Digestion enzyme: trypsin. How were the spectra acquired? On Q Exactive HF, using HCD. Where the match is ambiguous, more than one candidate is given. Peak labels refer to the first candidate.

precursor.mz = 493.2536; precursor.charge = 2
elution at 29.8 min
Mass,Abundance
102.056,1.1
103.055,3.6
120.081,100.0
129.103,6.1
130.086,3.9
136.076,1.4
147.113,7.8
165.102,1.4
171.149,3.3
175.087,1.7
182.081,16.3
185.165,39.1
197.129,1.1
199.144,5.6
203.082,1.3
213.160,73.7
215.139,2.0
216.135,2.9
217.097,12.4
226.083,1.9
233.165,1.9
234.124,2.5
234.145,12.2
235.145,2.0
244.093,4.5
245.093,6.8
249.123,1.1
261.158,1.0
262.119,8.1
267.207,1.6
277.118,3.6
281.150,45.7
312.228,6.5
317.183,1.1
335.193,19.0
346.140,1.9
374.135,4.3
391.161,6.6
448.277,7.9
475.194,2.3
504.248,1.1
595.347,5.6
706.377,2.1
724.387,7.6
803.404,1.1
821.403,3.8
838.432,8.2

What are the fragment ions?
147.113 → y1 +K
234.145 → y2 +S
335.193 → y3 +T
448.277 → y4 +I
595.347 → y5 +F
724.387 → y6 +E
838.432 → y7 +N
262.119 → b2 +FN
391.161 → b3 +E
129.103 → y1-H2O
130.086 → y1-NH3
216.135 → y2-H2O
317.183 → y3-H2O
706.377 → y6-H2O
821.403 → y7-NH3
245.093 → b2-NH3
374.135 → b3-NH3
234.124 → a2
197.129 → int IT-H2O
215.139 → int IT
226.083 → int NE-H2O
233.165 → int FI-CO
244.093 → int NE
249.123 → int EF-CO
261.158 → int FI
277.118 → int EF
504.248 → int NEFI
102.056 → imm(E)
120.081 → imm(F)

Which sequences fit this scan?
FNEFITSK 99%

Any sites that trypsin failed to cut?
None were missed.

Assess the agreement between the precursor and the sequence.
A theoretical m/z of 493.2531 puts the error at +1.0 ppm.